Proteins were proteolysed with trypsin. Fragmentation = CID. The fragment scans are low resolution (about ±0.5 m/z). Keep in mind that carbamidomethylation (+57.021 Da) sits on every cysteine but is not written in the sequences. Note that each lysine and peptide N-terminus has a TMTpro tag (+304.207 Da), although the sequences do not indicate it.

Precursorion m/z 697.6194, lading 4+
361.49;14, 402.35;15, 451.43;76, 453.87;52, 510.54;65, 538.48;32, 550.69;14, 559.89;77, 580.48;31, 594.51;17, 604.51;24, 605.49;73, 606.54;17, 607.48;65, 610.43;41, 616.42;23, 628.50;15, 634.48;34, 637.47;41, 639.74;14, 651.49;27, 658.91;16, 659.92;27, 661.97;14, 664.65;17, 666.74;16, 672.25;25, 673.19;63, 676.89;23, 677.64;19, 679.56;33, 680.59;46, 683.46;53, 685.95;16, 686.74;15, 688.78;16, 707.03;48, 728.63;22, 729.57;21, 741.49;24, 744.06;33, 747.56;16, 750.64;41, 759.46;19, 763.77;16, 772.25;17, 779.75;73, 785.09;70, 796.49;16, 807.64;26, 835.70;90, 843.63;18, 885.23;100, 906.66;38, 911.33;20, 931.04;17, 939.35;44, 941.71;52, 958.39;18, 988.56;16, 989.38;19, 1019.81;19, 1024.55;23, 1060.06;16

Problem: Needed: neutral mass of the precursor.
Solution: It comes to 2786.448 Da, via (m/z − 1.00728) × 4.

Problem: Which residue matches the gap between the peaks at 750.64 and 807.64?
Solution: They sit 57.00 apart, and that matches glycine (G) (residue mass 57.02).

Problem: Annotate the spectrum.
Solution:
y3+	402.35
y8+	843.63
y12++	672.25
y14++	785.09
y15++	835.70
y16++	885.23
y17++	941.71
b2+	594.51
b3+	651.49
b4+	750.64
b5+	807.64
b6+	906.66
y19++ or b7+	1019.81

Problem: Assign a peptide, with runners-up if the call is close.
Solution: {"ECGVGVIVTPEQIEEAVEAAINR": "99%"}

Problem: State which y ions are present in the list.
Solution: y3, y8, y12, y14, y15, y16 and y17.